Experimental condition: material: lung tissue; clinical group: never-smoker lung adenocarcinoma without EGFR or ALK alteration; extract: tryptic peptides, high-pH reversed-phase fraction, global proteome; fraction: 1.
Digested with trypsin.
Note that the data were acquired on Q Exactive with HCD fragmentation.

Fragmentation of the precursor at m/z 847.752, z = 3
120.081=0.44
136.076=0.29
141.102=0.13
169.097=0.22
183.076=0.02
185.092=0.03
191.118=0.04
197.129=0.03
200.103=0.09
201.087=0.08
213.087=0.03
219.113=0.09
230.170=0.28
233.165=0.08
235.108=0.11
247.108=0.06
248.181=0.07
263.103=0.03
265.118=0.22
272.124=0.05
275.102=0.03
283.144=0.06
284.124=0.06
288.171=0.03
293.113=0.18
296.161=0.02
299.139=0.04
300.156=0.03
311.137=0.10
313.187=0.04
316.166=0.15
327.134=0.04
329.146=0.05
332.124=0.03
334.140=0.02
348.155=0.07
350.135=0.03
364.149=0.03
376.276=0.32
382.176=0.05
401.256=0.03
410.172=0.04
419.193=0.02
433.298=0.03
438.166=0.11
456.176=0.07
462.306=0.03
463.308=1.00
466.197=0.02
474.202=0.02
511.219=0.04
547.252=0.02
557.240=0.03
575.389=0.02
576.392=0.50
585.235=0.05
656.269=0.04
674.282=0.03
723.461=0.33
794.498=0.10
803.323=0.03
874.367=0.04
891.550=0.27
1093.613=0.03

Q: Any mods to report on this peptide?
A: Yes, the peptide is modified: a TMT 6/10/11-plex tag on K20.

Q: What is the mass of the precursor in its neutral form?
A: 2540.234 Da, obtained as 3 × (m/z − 1.00728).

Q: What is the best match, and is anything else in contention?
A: EYYFAEAQIADFSDPAFISK(tmt)
ID confidence: 0.99
Alternative assignments: n/a

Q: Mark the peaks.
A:
- y2, 463.31
- y3, 576.39
- imm(F), 120.08
- y4, 723.46
- y1, 376.28
- imm(Y), 136.08
- intact tag, 230.17
- y6, 891.55
- int PA, 169.10
- a2, 265.12
- b2, 293.11
- int PAF, 316.17
- int PA-CO, 141.10
- b3-H2O, 438.17
- int FS, 235.11
- y5, 794.50
- int YF, 311.14
- int FA, 219.11
- int AQ, 200.10
- int AE, 201.09
- int FAE, 348.16
- b3, 456.18
- int DPA, 284.12
- int YF-CO, 283.14
- b4-H2O, 585.24
- int EAQ, 329.15
- int YFA, 382.18
- int AEA, 272.12
- int YY, 327.13
- b5-H2O, 656.27
- int FA-CO, 191.12
- int YFAE, 511.22
- int AQI, 313.19
- b7, 874.37
- int YY-CO, 299.14
- b6, 803.32
- int DFS-H2O, 332.12
- b2-H2O, 275.10
- b5, 674.28
- int DF, 263.10
- int DP-CO, 185.09
- int IAD, 300.16
- int DP, 213.09
- int DFS, 350.14
- y8, 1093.61
- int AE-H2O, 183.08
- int YYF, 474.20
- int FAEA, 419.19
- int ADF, 334.14

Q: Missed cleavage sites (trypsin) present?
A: None were missed.

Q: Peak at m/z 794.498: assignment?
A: Ion y5 is the peak at m/z 794.498: the last 5 residues (AFISK), charge 1+.

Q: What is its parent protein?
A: Heparin cofactor 2 (SERPIND1, P05546), residues 242 to 261.

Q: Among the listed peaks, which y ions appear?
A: y1, y2, y3, y4, y5, y6 and y8.